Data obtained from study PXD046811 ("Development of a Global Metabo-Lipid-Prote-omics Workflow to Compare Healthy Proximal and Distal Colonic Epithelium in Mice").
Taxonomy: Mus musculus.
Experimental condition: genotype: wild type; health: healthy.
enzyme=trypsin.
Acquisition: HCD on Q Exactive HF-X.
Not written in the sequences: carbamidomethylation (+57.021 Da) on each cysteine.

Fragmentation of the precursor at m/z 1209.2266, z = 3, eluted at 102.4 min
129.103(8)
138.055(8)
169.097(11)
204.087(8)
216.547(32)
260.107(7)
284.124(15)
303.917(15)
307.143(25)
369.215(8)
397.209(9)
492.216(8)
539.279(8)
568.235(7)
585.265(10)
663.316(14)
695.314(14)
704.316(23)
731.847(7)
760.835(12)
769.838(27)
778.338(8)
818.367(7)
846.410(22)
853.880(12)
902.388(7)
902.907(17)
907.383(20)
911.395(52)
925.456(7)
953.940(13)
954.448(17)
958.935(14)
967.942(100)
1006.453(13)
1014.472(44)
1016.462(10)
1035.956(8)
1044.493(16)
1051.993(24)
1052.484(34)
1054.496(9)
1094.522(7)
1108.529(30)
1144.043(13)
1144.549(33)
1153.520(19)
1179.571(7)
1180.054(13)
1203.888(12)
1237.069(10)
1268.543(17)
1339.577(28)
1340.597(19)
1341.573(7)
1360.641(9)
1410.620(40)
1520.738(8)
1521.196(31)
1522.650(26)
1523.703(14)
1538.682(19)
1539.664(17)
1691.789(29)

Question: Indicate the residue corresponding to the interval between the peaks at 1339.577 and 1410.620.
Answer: A gap of 71.043 fits alanine (A), residue mass 71.037.

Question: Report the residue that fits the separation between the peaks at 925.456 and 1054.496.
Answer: Observed 129.040, residue mass 129.043, matched to glutamate (E).

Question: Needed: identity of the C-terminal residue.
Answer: K, lysine.

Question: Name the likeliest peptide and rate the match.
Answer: KAHCLSEVEHDTMPADLPAIAADFVEDQEVCK
Probability: 99%

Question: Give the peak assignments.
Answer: 129.10 (y1-H2O) | 169.10 (PA internal) | 260.11 (VC internal) | 284.12 (PAD internal) | 307.14 (y2) | 397.21 (PADL internal) | 539.28 (PAIAAD internal) | 663.32 (y5) | 695.31 (b12-H2O^2) | 704.32 (b12^2) | 760.84 (b13-H2O^2) | 769.84 (b13^2) | 778.34 (y6) | 818.37 (b14^2) | 846.41 (y15^2) | 853.88 (b15^2) | 902.39 (b16-H2O^2) | 907.38 (y7) | 911.40 (b16^2) | 925.46 (b8) | 958.94 (b17-H2O^2) | 967.94 (b17^2) | 1006.45 (y8) | 1016.46 (b18^2) | 1044.49 (y19^2) | 1051.99 (b19^2) | 1054.50 (b9) | 1108.53 (b20^2) | 1144.04 (b21^2) | 1144.55 (b21^2+i) | 1153.52 (y9) | 1179.57 (b22^2) | 1237.07 (b23^2) | 1268.54 (y10) | 1339.58 (y11) | 1410.62 (y12) | 1523.70 (y13) | 1538.68 (b13) | 1691.79 (y15)

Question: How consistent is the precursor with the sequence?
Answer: +1.2 ppm, based on a calculated m/z of 1209.2251.

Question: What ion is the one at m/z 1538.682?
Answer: The ion at m/z 1538.682 is b13, corresponding to the first 13 residues (KAHCLSEVEHDTM), charge 1+.

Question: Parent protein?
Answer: Albumin (Alb, P07724), residues 310 to 341.

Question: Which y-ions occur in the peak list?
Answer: y2, y5, y6, y7, y8, y9, y10, y11, y12, y13, y15 and y19.